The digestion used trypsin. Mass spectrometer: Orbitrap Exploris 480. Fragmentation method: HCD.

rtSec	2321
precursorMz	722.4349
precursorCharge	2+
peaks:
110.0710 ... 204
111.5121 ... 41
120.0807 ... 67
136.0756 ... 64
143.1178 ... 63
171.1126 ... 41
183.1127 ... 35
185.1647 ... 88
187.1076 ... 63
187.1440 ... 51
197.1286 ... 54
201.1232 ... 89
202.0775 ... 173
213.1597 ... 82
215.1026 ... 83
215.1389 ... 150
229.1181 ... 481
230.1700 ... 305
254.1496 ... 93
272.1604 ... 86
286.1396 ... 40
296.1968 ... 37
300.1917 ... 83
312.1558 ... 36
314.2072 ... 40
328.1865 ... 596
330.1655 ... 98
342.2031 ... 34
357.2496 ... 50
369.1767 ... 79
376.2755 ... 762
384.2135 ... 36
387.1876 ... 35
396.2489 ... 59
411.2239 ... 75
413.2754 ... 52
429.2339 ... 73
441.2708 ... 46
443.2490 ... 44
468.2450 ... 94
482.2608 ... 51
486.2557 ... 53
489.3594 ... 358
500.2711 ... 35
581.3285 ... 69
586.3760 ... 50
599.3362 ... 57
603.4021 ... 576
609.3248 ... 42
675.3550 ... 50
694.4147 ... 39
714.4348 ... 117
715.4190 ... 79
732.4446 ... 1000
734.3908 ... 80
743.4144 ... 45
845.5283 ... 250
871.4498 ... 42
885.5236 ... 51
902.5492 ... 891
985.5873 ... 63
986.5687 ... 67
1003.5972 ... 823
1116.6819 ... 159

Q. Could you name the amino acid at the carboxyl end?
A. Lysine, symbol K.

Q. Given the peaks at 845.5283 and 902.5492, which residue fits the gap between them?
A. Between the peaks lies a gap of 57.0209, matching glycine (G), for which the residue mass is 57.0215.

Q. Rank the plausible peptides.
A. LDVLTGIENLK(+229.16)
ID confidence: 0.99

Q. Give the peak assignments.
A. 143.12 (int GI-CO); 171.11 (int GI); 185.16 (int VL-CO); 187.11 (int DV-CO); 187.14 (int LT-CO); 197.13 (int LT-H2O); 201.12 (a2); 213.16 (int VL); 215.10 (int DV); 215.14 (int LT); 229.12 (b2); 230.17 (cleaved tag); 254.15 (int LTG-H2O); 272.16 (int LTG); 296.20 (int VLT-H2O); 300.19 (a3); 314.21 (int VLT); 328.19 (b3); 376.28 (y1); 413.28 (a4); 429.23 (int DVLT); 441.27 (b4); 489.36 (y2); 581.33 (b6-H2O); 586.38 (y3-NH3); 599.34 (b6); 603.40 (y3); 694.41 (b7-H2O); 714.43 (y4-H2O); 715.42 (y4-NH3); 732.44 (y4); 845.53 (y5); 885.52 (y6-NH3); 902.55 (y6); 985.59 (y7-H2O); 986.57 (y7-NH3); 1003.60 (y7); 1116.68 (y8)

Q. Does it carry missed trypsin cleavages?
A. No, none.